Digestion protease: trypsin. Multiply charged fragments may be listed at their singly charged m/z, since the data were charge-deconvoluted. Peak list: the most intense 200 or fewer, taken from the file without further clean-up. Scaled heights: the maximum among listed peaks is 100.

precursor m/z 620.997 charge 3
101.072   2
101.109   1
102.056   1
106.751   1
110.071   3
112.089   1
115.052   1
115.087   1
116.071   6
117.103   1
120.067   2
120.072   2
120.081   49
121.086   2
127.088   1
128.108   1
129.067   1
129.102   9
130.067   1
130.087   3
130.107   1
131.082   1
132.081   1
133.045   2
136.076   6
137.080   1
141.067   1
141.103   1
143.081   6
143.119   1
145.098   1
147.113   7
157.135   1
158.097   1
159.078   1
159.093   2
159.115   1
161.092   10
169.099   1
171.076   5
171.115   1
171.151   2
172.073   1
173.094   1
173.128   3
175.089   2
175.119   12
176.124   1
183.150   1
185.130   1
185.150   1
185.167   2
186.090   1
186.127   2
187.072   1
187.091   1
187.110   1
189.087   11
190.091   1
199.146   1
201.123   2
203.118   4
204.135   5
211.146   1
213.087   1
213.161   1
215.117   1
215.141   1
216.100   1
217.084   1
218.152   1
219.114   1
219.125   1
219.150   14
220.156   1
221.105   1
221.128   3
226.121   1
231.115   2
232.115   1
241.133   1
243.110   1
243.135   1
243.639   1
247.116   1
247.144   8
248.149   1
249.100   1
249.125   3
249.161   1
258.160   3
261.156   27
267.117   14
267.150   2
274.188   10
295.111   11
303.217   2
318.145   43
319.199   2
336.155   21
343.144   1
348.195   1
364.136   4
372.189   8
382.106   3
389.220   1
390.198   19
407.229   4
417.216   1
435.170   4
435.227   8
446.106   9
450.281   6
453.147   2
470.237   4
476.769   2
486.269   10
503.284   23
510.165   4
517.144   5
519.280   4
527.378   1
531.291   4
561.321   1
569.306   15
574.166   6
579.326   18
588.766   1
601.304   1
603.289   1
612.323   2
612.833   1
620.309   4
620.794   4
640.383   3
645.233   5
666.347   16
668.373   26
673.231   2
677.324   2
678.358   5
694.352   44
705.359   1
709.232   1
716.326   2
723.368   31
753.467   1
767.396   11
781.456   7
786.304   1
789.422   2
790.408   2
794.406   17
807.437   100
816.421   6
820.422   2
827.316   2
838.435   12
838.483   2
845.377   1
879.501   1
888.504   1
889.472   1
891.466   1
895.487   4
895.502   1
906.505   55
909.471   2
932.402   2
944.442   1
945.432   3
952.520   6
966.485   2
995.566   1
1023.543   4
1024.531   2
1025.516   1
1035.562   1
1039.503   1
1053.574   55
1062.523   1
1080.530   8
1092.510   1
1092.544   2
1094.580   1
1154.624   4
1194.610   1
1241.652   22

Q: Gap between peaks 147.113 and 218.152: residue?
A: Observed difference: 71.039. Matching residue: alanine (A). Residue mass: 71.037.

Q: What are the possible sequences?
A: TRPDVVLGGGAATFAETAK
Probability: 0.99

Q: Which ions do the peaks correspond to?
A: 102.056 (Imm-E); 112.089 (Imm-R-NH3); 120.081 (Imm-F); 121.086 (Imm-F+i); 129.102 (y1-H2O); 130.087 (y1-NH3); 130.107 (y1-H2O+i); 147.113 (y1); 172.073 (GGG internal); 201.123 (y2-NH3); 218.152 (y2); 241.133 (b2-NH3); 243.110 (GGGA internal); 258.160 (b2); 319.199 (y3); 470.237 (b4); 476.769 (b10²⁺); 503.284 (b11-H2O²⁺); 519.280 (y5); 569.306 (b5); 640.383 (a6); 666.347 (y6); 668.373 (b6); 753.467 (a7); 767.396 (y7); 781.456 (b7); 820.422 (y8-H2O); 838.435 (y8); 838.483 (b8); 891.466 (y9-H2O); 895.502 (b9); 909.471 (y9); 952.520 (b10); 966.485 (y10); 1062.523 (y12-H2O); 1080.530 (y12)